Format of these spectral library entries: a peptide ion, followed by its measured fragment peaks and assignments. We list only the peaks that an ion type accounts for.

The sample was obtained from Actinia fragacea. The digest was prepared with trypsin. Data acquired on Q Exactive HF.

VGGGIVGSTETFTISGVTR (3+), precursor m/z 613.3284
102.055[12] <imm. E> / 120.081[88] <imm. F> / 129.102[17] <a2> / 157.097[11] <b2> / 175.119[15] <y1> / 259.139[11] <y2-NH3> / 271.140[9] <b4> / 276.167[8] <y2> /
285.155[18] <int GGGI> / 356.228[28] <a5> / 384.223[26] <b5> / 432.254[40] <y4> / 519.286[100] <y5> / 632.372[36] <y6> / 733.416[47] <y7> / 862.477[6] <y8-H2O> /
880.479[12] <y8> / 940.471[8] <b11-H2O> / 981.529[9] <y9> / 1188.580[7] <b13-H2O>
Posterior probability: 0.99

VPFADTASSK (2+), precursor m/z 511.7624
120.081[15] <imm. F> / 129.102[18] <y1-H2O> / 130.086[7] <y1-NH3> / 147.112[13] <y1> / 169.133[18] <a2> / 191.118[2] <int FA-CO> / 197.128[16] <b2> / 216.134[2] <y2-H2O> /
217.133[40] <int PF-CO> / 219.112[2] <int FA> / 234.144[6] <y2> / 245.128[19] <int PF> / 316.165[8] <int PFA> / 321.176[11] <y3> / 344.196[2] <b3> / 392.213[7] <y4> /
413.701[2] <y8^2+> / 431.192[7] <int PFAD> / 453.220[3] <y9-H2O^2+> / 462.225[100] <y9^2+> / 493.260[17] <y5> / 502.753[5] <precursor-H2O^2+> / 603.275[2] <int PFADTA> / 608.287[19] <y6> /
661.315[4] <y7-H2O> / 679.324[69] <y7> / 808.380[4] <y8-H2O> / 826.392[78] <y8> / 905.431[2] <y9-H2O> / 923.444[23] <y9>
Posterior probability: 0.99

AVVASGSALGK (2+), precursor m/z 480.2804
129.102[68] <y1-H2O> / 130.086[14] <y1-NH3> / 143.117[100] <a2> / 147.112[40] <y1> / 159.076[9] <int AS> / 171.112[86] <b2> / 204.133[11] <y2> / 242.149[6] <int ALG> /
258.144[11] <y6-NH3^2+> / 270.180[20] <b3> / 317.217[14] <y3> / 388.253[7] <y4> / 475.286[7] <y5> / 532.307[11] <y6> / 619.339[50] <y7> / 690.375[62] <y8> /
789.443[41] <y9>
Posterior probability: 0.99